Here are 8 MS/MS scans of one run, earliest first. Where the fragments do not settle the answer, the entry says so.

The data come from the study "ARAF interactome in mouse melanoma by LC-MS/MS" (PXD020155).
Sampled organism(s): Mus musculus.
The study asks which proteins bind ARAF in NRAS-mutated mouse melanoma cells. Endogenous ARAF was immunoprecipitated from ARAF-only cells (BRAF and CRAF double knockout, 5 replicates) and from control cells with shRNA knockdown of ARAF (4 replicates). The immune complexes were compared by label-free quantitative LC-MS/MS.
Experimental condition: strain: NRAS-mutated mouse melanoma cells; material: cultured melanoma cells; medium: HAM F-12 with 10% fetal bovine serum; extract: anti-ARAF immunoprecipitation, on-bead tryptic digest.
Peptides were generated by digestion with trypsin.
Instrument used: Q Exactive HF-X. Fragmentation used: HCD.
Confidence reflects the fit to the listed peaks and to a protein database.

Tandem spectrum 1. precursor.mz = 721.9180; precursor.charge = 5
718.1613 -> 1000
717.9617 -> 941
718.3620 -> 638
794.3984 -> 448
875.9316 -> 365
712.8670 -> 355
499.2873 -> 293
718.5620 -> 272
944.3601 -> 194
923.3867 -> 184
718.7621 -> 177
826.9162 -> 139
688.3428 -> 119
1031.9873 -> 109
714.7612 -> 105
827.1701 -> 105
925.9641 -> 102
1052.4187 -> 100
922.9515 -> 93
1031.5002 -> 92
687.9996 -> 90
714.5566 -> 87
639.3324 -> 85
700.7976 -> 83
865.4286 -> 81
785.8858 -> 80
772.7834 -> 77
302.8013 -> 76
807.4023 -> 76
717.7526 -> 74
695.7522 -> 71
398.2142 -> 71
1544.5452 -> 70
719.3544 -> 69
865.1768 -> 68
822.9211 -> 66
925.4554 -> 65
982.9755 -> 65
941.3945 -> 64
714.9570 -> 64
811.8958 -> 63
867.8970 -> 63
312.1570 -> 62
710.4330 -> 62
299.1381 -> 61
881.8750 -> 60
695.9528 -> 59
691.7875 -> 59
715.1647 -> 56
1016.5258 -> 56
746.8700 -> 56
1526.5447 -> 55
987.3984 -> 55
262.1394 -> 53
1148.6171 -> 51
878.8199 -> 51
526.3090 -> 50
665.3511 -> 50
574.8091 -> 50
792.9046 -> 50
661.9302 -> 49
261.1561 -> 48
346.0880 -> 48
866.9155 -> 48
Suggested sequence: ESASQHTAEEEDDDPDVYYFESDHVALKHNK
Assignment confidence: 90%
Error: +0.9 ppm
Matched intensity: 33%
Species: Mus musculus
Neutral mass: 3604.554 Da
Assigned peaks: 261.16: y2+, 312.16: int. PDV, 346.09: int. DDD, 398.21: y3+, 526.31: y4+, 574.81: y10++, 639.33: y11++, 688.00: y17+++, 710.43: y6+, 712.87: y12++, 772.78: b14++, 785.89: y13-NH3++, 794.40: y13++, 866.92: y14-H2O++, 875.93: y14++, 878.82: b16++, 923.39: b9-H2O+, 925.46: y15++, 925.96: y15++ iso1, 941.39: b9+, 982.98: y16++, 1031.50: y17++, 1052.42: b10-H2O+, 1148.62: y10+, 1526.54: b14-H2O+, 1544.55: b14+

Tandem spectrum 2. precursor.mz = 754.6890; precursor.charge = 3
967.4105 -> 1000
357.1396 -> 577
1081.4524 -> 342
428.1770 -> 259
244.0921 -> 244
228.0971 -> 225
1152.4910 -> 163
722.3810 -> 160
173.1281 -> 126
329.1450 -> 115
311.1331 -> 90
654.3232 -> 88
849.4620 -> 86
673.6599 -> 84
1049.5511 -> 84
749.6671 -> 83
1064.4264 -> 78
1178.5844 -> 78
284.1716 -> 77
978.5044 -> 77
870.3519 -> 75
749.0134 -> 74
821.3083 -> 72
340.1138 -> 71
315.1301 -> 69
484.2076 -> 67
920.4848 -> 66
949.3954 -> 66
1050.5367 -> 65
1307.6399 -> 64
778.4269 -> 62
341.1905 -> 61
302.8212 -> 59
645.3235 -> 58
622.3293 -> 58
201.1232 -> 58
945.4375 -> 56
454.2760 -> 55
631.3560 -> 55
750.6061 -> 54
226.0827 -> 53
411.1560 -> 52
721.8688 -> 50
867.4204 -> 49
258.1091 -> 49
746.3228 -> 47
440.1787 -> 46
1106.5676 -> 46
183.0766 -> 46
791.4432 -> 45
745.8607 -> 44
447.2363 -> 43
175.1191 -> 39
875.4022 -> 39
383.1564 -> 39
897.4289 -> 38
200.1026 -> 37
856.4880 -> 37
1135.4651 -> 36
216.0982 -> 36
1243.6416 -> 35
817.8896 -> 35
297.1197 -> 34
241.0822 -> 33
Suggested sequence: NELRDSTEQFQEYYRQR
Assignment confidence: 90%
Error: -0.4 ppm
Matched intensity: 10%
Species: Mus musculus
Neutral mass: 2261.045 Da
Assigned peaks: 175.12: y1+, 216.10: a2+, 226.08: b2-H2O+, 244.09: b2+, 749.01: precursor-NH3+++, 817.89: y12++, 875.40: y13++, 897.43: y6-NH3+, 945.44: b8+

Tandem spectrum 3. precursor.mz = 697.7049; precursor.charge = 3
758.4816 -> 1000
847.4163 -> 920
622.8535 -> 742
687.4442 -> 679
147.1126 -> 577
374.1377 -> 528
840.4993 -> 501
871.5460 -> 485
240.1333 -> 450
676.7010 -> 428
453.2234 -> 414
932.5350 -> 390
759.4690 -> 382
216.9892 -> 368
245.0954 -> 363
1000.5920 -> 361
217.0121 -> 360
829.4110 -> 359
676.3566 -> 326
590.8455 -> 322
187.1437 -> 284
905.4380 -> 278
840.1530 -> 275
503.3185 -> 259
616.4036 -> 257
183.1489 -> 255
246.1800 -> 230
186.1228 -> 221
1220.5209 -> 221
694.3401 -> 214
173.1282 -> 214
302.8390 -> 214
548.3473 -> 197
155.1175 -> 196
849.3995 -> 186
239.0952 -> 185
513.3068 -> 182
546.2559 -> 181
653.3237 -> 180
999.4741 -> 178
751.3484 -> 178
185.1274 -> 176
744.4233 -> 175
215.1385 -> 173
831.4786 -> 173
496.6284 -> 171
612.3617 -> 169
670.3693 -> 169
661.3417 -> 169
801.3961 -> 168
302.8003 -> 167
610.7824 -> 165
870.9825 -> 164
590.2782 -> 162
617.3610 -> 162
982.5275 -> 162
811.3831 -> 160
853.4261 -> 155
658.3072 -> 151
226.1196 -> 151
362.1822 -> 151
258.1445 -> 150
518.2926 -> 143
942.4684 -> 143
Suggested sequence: GSLGKDTTSPM[Oxidation]ELAALEKVK
Assignment confidence: 99%
Error: -0.0 ppm
Matched intensity: 41%
Species: Mus musculus
Neutral mass: 2090.093 Da
Assigned peaks: 147.11: y1+, 240.13: b3-H2O+, 246.18: y2+, 258.14: b3+, 374.14: int. PM[Oxidation]E, 503.32: y4+, 546.26: b11++, 610.78: b12++, 616.40: y5+, 622.85: y11++, 658.31: b13-H2O++, 687.44: y6+, 758.48: y7+, 829.41: b9-H2O+, 847.42: b9+, 871.55: y8+, 1000.59: y9+

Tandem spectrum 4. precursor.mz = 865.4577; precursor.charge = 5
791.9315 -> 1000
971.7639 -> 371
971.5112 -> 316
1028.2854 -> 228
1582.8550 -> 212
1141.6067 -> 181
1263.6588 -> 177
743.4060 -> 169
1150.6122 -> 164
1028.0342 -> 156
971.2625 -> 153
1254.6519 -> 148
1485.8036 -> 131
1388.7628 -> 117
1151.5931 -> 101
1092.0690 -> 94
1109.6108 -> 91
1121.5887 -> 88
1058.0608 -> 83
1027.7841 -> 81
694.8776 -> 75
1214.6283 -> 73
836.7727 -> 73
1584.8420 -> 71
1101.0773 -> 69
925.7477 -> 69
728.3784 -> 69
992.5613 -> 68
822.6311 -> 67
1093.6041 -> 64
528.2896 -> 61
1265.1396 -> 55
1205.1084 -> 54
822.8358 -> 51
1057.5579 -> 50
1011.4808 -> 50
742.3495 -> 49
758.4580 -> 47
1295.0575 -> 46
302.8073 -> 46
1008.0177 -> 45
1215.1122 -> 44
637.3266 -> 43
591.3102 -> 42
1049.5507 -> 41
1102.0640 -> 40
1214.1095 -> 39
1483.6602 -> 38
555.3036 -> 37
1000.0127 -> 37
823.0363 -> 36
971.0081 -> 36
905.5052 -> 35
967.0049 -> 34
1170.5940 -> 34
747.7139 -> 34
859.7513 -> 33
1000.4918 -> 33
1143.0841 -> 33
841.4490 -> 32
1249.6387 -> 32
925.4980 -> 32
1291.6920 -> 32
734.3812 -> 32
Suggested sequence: SQPEPSPVLSQLSQRQQHQTQAVSVPPPGLESFSSLAKPR
Assignment confidence: 60%
Neutral mass: 4322.252 Da
Assigned peaks: 528.29: y15+++, 591.31: int. PPPGLE, 694.88: y13++, 743.41: y14++, 758.46: y7+, 791.93: y15++, 905.51: y8+, 925.50: y18-H2O++, 992.56: y9+, 1121.59: y10+, 1263.66: b12+, 1291.69: y12+, 1388.76: y13+, 1485.80: y14+, 1582.86: y15+

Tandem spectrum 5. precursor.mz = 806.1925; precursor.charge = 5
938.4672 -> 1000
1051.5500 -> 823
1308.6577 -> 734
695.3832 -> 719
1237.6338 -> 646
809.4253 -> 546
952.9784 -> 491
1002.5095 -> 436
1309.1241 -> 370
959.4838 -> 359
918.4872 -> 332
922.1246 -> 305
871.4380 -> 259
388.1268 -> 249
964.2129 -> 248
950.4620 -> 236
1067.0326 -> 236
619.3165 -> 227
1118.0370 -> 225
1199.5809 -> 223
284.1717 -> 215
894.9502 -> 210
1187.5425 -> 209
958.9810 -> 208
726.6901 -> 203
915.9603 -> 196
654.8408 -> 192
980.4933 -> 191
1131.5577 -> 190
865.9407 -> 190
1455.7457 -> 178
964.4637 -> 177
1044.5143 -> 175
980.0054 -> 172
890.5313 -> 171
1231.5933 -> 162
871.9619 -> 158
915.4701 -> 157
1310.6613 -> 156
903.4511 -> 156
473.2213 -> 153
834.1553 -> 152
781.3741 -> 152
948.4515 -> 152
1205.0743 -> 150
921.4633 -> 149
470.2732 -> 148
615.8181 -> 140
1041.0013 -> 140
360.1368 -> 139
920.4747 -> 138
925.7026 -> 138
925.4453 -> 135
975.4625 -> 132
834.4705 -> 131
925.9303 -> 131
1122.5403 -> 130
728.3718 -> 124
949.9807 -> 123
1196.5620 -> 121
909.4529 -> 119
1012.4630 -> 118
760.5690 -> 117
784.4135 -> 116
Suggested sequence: SSGPPTTIPRSRSGVSSSYVEEM[Oxidation]YFAWLENPQSVHK
Assignment confidence: 90%
Error: +1.1 ppm
Matched intensity: 50%
Species: Mus musculus
Neutral mass: 4025.926 Da
Assigned peaks: 284.17: y2+, 470.27: y4+, 619.32: y10++, 654.84: y11++, 695.38: y6+, 728.37: y12++, 784.41: b16++, 809.43: y7+, 871.44: b18++, 938.47: y8+, 952.98: b19++, 1002.51: b20++, 1012.46: y16++, 1051.55: y9+, 1067.03: b21++, 1122.54: b22-H2O++, 1131.56: b22++, 1196.56: b23-NH3++, 1205.07: b23++, 1237.63: y10+, 1308.66: y11+, 1455.75: y12+

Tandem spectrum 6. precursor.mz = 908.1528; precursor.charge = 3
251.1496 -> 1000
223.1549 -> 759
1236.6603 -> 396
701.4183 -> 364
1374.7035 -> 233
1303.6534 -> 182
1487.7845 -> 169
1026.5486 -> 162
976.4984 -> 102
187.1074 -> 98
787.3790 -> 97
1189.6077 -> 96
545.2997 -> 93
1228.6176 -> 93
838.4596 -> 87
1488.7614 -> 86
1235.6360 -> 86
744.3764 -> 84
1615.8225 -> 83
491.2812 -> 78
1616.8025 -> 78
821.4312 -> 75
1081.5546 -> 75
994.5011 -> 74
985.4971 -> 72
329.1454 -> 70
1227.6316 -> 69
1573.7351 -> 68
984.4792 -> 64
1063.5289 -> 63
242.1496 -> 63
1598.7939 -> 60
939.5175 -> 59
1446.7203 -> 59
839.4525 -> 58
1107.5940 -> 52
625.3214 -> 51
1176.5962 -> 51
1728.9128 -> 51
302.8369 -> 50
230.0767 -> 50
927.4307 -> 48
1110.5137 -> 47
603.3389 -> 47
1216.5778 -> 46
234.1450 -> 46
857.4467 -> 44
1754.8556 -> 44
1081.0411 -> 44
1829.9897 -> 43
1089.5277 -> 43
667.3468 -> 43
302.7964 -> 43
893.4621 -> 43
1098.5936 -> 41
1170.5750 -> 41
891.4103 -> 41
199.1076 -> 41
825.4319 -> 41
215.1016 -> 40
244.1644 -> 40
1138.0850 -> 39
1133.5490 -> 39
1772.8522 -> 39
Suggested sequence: HLPTITTETLQLANYSTHPIGSLSK
Assignment confidence: 99%
Error: +1.0 ppm
Matched intensity: 71%
Species: Mus musculus
Neutral mass: 2721.437 Da
Assigned peaks: 199.11: int. PT, 223.15: a2+, 234.15: y2+, 242.15: int. LQ, 251.15: b2+, 491.28: y5+, 545.30: b10-H2O++, 701.42: y7+, 744.38: y14++, 821.43: y8-NH3+, 838.46: y8+, 893.46: b8+, 939.52: y9+, 976.50: b9-H2O+, 994.50: b9+, 1026.55: y10+, 1081.04: y20++, 1107.59: b10+, 1189.61: y11+, 1227.63: y23-H2O++, 1235.64: b11+, 1236.66: y23++, 1303.65: y12+, 1374.70: y13+, 1487.78: y14+, 1598.79: y15-NH3+, 1615.82: y15+, 1728.91: y16+, 1829.99: y17+

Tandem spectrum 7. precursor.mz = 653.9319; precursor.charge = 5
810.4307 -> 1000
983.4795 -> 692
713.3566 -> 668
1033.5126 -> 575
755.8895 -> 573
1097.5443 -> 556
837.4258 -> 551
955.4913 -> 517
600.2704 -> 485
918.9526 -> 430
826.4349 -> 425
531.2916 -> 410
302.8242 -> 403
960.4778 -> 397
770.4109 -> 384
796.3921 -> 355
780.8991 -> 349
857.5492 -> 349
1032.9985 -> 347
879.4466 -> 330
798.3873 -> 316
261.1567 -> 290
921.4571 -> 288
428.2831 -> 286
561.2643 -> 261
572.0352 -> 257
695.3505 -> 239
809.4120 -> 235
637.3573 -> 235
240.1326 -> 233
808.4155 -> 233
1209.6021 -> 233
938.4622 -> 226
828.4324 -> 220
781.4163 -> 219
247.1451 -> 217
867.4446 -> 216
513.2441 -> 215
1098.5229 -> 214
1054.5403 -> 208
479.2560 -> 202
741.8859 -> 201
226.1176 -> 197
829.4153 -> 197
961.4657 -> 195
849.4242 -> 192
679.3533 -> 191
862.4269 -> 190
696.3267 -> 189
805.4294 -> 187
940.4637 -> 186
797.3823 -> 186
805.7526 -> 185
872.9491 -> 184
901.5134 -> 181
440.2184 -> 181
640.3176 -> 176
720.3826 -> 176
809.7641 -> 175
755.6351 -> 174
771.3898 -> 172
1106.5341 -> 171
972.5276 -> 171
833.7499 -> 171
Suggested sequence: FVEGEVVRGRWPGSSLYYEVEILSHDNK
Assignment confidence: 90%
Error: +0.8 ppm
Matched intensity: 36%
Species: Mus musculus
Neutral mass: 3264.623 Da
Assigned peaks: 247.15: b2+, 261.16: y2+, 440.22: int. LYY, 513.24: y4+, 600.27: y5+, 695.35: y6-H2O+, 696.33: y6-NH3+, 713.36: y6+, 808.42: y7-H2O+, 809.41: y7-NH3+, 826.43: y7+, 918.95: y16-NH3++, 938.46: y8-NH3+, 955.49: y8+, 960.48: b17++, 1033.00: b18-H2O++, 1033.51: b18-NH3++, 1054.54: y9+, 1097.54: b19-H2O++, 1106.53: b19++

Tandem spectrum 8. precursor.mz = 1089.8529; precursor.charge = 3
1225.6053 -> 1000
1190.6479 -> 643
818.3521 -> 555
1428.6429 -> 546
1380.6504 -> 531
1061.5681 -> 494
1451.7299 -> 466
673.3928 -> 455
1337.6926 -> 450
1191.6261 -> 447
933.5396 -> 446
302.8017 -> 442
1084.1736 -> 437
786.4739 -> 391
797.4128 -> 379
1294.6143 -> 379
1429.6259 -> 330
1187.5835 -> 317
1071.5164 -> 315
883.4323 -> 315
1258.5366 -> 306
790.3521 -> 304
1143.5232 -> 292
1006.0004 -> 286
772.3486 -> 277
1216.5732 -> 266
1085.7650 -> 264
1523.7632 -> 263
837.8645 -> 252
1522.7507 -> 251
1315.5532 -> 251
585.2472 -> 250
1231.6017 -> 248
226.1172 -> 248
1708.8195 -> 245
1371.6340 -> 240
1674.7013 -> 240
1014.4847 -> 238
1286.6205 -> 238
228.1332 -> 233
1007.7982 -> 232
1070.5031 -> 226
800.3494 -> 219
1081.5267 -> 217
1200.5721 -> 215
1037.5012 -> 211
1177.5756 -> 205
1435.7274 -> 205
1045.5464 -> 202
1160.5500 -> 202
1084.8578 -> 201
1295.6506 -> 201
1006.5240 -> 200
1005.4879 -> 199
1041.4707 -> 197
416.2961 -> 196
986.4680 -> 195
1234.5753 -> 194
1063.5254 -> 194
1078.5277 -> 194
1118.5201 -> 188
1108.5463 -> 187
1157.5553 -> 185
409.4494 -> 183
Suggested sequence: FTLDCTHPVEDGIMDAANFEQFLQERIK
Assignment confidence: 90%
Error: -0.2 ppm
Matched intensity: 39%
Species: Mus musculus
Neutral mass: 3266.537 Da
Assigned peaks: 416.30: y3+, 673.39: y5+, 786.47: y6+, 790.35: a7+, 797.41: y13++, 800.35: b7-H2O+, 818.35: b7+, 837.86: b15++, 933.54: y7+, 986.47: a9+, 1014.48: b9+, 1084.17: precursor-NH3+++, 1118.52: y19-H2O++, 1143.52: b10+, 1190.65: y9+, 1225.61: y21++, 1258.54: b11+, 1315.55: b12+, 1428.64: b13+, 1674.70: b15+